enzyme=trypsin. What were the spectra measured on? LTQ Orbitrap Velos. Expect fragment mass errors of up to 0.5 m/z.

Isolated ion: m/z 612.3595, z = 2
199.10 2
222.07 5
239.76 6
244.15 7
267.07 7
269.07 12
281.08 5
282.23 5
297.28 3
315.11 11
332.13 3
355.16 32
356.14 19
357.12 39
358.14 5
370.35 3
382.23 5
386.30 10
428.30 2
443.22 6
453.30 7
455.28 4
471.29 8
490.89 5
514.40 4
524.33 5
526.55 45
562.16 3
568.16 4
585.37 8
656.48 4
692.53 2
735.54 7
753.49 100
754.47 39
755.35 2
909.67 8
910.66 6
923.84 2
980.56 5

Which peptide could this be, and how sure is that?
NEVKNKPAVPK
How sure: 85%

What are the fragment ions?
y7 = 753.49, b6++ = 357.12, y7 M+1 = 754.47, a3 = 315.11, b5 = 585.37, b4 = 471.29, b4-H2O = 453.30, a4 = 443.22

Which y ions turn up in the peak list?
y7.